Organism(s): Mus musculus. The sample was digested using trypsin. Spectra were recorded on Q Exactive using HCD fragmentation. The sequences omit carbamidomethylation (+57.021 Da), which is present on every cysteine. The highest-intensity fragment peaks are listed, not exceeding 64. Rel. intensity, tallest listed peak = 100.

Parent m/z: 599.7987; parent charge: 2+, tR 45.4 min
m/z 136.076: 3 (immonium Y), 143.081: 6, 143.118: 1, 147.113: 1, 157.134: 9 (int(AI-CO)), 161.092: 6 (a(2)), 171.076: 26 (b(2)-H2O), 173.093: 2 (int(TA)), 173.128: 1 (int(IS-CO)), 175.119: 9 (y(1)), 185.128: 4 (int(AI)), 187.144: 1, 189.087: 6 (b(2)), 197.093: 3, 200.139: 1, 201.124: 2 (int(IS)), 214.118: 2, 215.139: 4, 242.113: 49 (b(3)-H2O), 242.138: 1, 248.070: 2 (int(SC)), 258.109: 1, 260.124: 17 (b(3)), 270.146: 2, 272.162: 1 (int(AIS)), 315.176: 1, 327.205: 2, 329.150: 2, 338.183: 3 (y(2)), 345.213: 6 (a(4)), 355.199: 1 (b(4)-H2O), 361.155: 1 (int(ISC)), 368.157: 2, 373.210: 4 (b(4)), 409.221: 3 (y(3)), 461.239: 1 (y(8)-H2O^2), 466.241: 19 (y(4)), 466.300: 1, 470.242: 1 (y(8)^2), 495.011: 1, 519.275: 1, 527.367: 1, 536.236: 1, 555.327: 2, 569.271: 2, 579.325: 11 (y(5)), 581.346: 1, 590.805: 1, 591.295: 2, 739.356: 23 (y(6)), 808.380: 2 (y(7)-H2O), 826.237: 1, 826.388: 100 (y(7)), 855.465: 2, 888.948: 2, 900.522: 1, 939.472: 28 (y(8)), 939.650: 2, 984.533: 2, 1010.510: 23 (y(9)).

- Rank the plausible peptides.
  STAISCIGAYR
Confidence: secure, 99%
Also possible: none close

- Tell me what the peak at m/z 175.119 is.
  m/z 175.119 corresponds to y(1), i.e. the last residue (R), charge 1+.

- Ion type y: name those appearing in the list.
  y1, y2, y3, y4, y5, y6, y7, y8 and y9.

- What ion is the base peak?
  What appears at m/z 826.388 is y(7), namely the last 7 residues (SCIGAYR), charge 1+.